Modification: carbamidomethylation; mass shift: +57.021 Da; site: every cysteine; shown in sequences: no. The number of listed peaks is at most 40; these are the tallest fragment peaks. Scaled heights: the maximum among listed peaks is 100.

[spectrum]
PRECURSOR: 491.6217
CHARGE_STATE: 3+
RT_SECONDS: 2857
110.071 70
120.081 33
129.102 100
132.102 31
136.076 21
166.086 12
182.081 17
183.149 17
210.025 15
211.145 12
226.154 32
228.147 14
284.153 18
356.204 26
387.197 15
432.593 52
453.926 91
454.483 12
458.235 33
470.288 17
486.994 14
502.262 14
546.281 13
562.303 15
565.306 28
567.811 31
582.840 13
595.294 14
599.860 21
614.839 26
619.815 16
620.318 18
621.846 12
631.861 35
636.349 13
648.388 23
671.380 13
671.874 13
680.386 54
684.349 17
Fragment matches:
- 132.102: y1+ +L
- 567.811: y9++
- 631.861: y10++ +K
- 680.386: y11++ +P
- 453.926: y11+++
- 211.145: b2+ +LP
- 621.846: b10++
- 671.380: b11++ +V
- 502.262: y8-H2O++
- 599.860: y10-CH4SO++
- 648.388: y11-CH4SO++
- 671.874: y11-NH3++
- 183.149: a2+
- 470.288: precursor-CH4SO+++
Peptide: LPKIETM(+15.99)REKVL
Certainty: 0.90
Other contenders: none
Modifications: oxidation on M7
Protein: Albumin (ALB, P02769)
Precursor neutral mass: 1471.843 Da
Residues whose order the peaks leave open: I4-K10

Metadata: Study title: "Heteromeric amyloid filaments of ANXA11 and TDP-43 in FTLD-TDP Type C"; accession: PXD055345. Sampled organism(s): Homo sapiens. Sample conditions: material: prefrontal cortex, sarkosyl-insoluble filament extract; clinical group: FTLD-TDP type C; extract: sarkosyl-insoluble, chymotrypsin digest; fraction: 3. The proteins underwent chymotrypsin digestion. The spectra come from Q Exactive Plus, and fragmentation was by HCD.